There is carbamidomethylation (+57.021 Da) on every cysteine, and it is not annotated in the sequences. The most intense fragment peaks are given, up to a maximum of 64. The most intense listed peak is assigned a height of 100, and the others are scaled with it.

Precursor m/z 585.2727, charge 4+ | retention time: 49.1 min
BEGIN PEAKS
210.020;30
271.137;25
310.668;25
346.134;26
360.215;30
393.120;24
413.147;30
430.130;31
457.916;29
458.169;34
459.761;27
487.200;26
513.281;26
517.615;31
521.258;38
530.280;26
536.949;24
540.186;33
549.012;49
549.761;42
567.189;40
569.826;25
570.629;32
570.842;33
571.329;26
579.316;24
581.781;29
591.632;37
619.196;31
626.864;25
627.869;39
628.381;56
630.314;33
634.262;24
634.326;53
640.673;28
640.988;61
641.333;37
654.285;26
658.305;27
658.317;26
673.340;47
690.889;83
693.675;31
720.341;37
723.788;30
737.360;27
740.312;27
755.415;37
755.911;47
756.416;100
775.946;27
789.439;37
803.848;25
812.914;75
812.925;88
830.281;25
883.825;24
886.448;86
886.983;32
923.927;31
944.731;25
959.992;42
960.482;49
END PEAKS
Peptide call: GSDCFFDEEIIHVGICKPSK
Match confidence: secure
From protein: Nucleoside kinase (NEF87_002670, A0ABY6HSI6)
Taxon: Candidatus Lokiarchaeum
Observed mass: 2337.062 Da
Order not shown by the fragments: G1-D3, E9-I10, H12-V13, I15-K20
Assigned peaks:
BEGIN PEAKS
210.020;30 <?>
271.137;25 <?>
310.668;25 <?>
346.134;26 <?>
360.215;30 <?>
393.120;24 <?>
413.147;30 <?>
430.130;31 <?>
457.916;29 <?>
458.169;34 <?>
459.761;27 <?>
487.200;26 <?>
513.281;26 <y9++>
517.615;31 <?>
521.258;38 <?>
530.280;26 <?>
536.949;24 <?>
540.186;33 <?>
549.012;49 <?>
549.761;42 <?>
567.189;40 <b5>
569.826;25 <y10++>
570.629;32 <?>
570.842;33 <?>
571.329;26 <?>
579.316;24 <?>
581.781;29 <?>
591.632;37 <?>
619.196;31 <?>
626.864;25 <?>
627.869;39 <?>
628.381;56 <?>
630.314;33 <?>
634.262;24 <?>
634.326;53 <?>
640.673;28 <?>
640.988;61 <?>
641.333;37 <?>
654.285;26 <?>
658.305;27 <?>
658.317;26 <?>
673.340;47 <?>
690.889;83 <y12++>
693.675;31 <y17+++>
720.341;37 <?>
723.788;30 <?>
737.360;27 <?>
740.312;27 <?>
755.415;37 <y13++>
755.911;47 <y13++ iso1>
756.416;100 <?>
775.946;27 <?>
789.439;37 <y7>
803.848;25 <b14++>
812.914;75 <?>
812.925;88 <y14++>
830.281;25 <?>
883.825;24 <?>
886.448;86 <?>
886.983;32 <?>
923.927;31 <?>
944.731;25 <?>
959.992;42 <y16++>
960.482;49 <?>
END PEAKS

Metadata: Sample source (organism): Candidatus Lokiarchaeum ossiferum. Mild formaldehyde crosslinking, detergent lysis, anti-Lokiactin or IgG magnetic-bead IP; on-bead LysC/trypsin digestion, C18 StageTips; nanoLC (Aurora C18, 60 min gradient) on timsTOF HT in DDA-PASEF mode; FragPipe label-free quantification. Sample conditions: material: formaldehyde-crosslinked cell lysate; treatment: IgG beads (control); extract: immunoprecipitation, on-bead digest. Digested with trypsin. Acquisition was done on timsTOF HT.